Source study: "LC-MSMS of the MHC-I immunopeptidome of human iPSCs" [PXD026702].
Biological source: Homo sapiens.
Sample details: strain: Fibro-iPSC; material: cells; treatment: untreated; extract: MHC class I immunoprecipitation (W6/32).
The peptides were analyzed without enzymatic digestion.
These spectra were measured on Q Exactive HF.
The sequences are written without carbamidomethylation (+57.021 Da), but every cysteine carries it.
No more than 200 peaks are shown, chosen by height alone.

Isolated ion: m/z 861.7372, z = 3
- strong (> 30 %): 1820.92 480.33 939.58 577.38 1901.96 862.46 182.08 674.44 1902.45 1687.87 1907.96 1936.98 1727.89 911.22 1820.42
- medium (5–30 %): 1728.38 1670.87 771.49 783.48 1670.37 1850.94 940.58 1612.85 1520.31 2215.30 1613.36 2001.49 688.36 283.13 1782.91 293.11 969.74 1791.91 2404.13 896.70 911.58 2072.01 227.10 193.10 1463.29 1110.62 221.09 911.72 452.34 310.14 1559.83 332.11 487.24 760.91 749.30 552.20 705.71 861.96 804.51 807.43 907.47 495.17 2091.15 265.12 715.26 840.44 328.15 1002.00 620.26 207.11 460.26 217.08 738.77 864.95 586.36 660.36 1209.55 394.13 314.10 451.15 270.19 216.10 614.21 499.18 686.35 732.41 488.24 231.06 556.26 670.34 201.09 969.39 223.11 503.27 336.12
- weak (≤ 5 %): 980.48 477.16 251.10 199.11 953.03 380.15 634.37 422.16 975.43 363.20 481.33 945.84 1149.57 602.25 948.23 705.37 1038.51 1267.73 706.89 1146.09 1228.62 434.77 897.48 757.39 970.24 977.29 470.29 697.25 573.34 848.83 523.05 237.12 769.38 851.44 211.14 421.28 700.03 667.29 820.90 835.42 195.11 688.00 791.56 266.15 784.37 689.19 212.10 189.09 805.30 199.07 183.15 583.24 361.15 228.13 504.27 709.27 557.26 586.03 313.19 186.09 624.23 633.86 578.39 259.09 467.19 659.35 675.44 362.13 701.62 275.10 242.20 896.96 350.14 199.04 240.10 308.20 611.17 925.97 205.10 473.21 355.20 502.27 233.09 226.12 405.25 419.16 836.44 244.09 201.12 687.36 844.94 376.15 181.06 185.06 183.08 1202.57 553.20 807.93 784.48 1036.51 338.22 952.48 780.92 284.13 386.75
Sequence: RIPLPPPPAPETYEEYGYDDTY (prob. 99%)
Modifications: none
Chemical formula: C120H167N25O39
Calculated mass: 2582.1853 Da
Intensity explained: 34%
Backbone bonds with an ion: 13 of 21
Source protein: KH domain-containing, RNA-binding, signal transduction-associated protein 1 (KHDRBS1, Q07666)
Location: 354-375
Observed mass: 2582.190 Da
Annotated peaks:
| m/z | ion |
|---|---|
| 182.08 | y1 |
| 183.08 | y1 iso1 |
| 242.20 | a2 |
| 265.12 | y2-H2O |
| 266.15 | internal-PPA |
| 270.19 | b2 |
| 283.13 | y2 |
| 284.13 | y2 iso1 |
| 308.20 | internal-PLP |
| 310.14 | internal-PET-H2O |
| 314.10 | internal-DDT-H2O |
| 328.15 | internal-PET |
| 332.11 | internal-DDT |
| 336.12 | internal-GYD |
| 350.14 | internal-EYG |
| 363.20 | internal-PPPA |
| 380.15 | y3-H2O |
| 394.13 | internal-YDD |
| 405.25 | internal-PLPP |
| 421.28 | internal-IPLP |
| 422.16 | internal-YEE |
| 434.77 | b8++ |
| 451.15 | internal-GYDD |
| 452.34 | a4 |
| 460.26 | internal-PPPPA |
| 470.29 | b9++ |
| 480.33 | b4 |
| 481.33 | b4 iso1 |
| 495.17 | y4-H2O |
| 499.18 | internal-YGYD |
| 577.38 | b5 |
| 578.39 | b5 iso1 |
| 620.26 | internal-PETYE |
| 633.86 | b12++ |
| 674.44 | b6 |
| 675.44 | b6 iso1 |
| 715.26 | y6-H2O |
| 749.30 | internal-PETYEE |
| 771.49 | b7 |
| 911.58 | a9 |
| 925.97 | b16++ |
| 939.58 | b9 |
| 940.58 | b9 iso1 |
| 1687.87 | b15 |
| 1850.94 | b16 |
| 1907.96 | b17 |